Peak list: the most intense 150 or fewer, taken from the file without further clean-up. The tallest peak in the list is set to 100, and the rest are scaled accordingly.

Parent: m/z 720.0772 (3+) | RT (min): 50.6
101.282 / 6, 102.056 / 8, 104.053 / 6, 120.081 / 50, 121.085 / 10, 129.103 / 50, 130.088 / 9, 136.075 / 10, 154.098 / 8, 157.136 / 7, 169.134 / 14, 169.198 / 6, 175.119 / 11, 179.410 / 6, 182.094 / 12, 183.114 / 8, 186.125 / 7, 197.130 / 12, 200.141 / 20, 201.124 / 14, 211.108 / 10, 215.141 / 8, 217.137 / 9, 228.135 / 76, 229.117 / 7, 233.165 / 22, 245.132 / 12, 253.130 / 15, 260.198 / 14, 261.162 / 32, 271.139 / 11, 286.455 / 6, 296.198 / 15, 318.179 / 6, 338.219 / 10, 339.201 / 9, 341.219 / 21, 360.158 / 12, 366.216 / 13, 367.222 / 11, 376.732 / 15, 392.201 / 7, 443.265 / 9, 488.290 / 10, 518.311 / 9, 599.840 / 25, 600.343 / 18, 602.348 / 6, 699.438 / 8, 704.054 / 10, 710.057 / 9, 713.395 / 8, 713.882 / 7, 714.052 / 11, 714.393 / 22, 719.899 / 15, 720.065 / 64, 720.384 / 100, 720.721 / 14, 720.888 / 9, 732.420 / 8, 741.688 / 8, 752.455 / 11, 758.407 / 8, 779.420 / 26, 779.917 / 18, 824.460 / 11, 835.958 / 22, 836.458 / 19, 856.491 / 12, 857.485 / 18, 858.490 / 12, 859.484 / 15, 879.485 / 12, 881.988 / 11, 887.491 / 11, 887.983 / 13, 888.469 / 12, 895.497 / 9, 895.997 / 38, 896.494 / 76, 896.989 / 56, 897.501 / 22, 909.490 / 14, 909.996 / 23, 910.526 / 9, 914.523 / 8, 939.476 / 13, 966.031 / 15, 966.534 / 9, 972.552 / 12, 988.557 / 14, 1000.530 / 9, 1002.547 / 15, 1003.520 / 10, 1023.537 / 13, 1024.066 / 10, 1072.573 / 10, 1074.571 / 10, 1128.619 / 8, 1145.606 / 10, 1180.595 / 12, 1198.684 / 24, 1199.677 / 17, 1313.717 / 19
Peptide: INIFIMIDPEKLENLDKL
Est. probability: 0.90
Runners-up: -
Molecular formula: C99H164N22O29S
Theoretical neutral mass: 2157.1755 Da
Explained intensity: 36%
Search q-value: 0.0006
From protein: Probable chemotaxis-related protein (MMP0931, Q6LYQ7)
Taxon: Methanococcus maripaludis
Precursor neutral mass: 2157.210 Da
Marked peaks: b2 = 228.135 | precursor+++ = 720.065 | imm F = 120.081 | y13++ = 779.420 | y10++ = 599.840 | y10 = 1198.684 | y15++ iso1 = 909.996 | b14++ = 835.958 | b12++ = 714.393 | b3 = 341.219 | a2 = 200.141 | b14++ iso1 = 836.458 | y11 = 1313.717 | y10++ iso1 = 600.343 | y13++ iso1 = 779.917 | y10 iso1 = 1199.677 | y16++ = 966.031 | y15++ = 909.490 | y2 = 260.198 | internal MID = 360.158 | precursor-H2O+++ = 714.052 | imm F iso1 = 121.085 | b2-NH3 = 211.108 | b4 = 488.290 | y16++ iso1 = 966.534 | imm E = 102.056 | y6-H2O = 713.395 | b6 = 732.420 | internal FIM = 392.201 | y12++ = 713.882 | y5 = 602.348 | imm M = 104.053

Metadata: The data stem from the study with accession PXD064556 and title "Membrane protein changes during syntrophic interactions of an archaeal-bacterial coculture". The study covers Nitratidesulfovibrio vulgaris str. Hildenborough and Methanococcus maripaludis S2. Sample conditions: treatment: monoculture; material: whole cells; medium: CCMA medium, anaerobic, 37 °C; time: stationary phase. Proteins were proteolysed with trypsin. The mass spectrometer used was Orbitrap Exploris 480, with HCD as the fragmentation method.